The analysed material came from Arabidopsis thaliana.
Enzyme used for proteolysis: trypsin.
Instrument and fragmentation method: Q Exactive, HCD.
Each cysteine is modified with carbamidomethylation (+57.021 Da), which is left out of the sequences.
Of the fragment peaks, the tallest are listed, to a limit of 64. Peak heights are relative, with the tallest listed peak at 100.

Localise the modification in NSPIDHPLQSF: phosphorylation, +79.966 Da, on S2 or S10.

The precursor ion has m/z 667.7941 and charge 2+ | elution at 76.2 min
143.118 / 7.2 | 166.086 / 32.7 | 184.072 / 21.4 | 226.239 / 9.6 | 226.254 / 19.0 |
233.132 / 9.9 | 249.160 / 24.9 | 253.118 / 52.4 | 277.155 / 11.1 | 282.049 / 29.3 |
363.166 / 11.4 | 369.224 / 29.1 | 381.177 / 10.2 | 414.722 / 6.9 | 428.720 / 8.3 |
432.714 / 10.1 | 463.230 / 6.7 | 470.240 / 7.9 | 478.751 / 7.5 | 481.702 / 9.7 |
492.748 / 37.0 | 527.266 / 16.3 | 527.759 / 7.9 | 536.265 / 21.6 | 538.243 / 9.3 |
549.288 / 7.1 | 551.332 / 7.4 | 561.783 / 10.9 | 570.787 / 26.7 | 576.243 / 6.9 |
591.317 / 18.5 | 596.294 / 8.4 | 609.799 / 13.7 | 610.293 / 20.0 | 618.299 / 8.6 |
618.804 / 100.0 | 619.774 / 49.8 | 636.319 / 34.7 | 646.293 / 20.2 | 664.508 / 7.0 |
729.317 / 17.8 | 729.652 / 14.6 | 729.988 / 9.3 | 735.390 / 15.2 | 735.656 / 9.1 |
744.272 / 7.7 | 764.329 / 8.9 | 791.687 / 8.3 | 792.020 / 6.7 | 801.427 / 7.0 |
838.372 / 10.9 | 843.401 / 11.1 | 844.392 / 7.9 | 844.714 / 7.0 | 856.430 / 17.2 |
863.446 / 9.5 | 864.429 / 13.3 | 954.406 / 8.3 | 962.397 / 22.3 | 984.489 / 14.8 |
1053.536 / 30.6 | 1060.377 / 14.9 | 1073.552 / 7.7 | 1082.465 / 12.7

Assigned site S2: NS(+79.97)PIDHPLQSF. The ion evidence from y2 at 253.118, b2 at 282.049 and y9 at 1053.536 matches a modified S2 and not a modification on S10.

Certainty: confident, 99%
Explained peaks: prec-H3PO4++ (618.804) | y2 (253.118) | b9-H3PO4++ (492.748) | y1 (166.086) | y9 (1053.536) | b2 (282.049) | b10-H3PO4++ (536.265) | b2-H3PO4 (184.072) | b6-H3PO4 (646.293) | y5 (591.317) | b8-H3PO4 (856.430) | b9-H3PO4 (984.489) | b9 (1082.465) | y3-H2O (363.166) | y7 (843.401) | y10-H3PO4++ (561.783) | y3 (381.177) | b8 (954.406) | b8-H3PO4++ (428.720) | b6 (744.272) | b10-H2O++ (576.243) | internal-PIDH (463.230)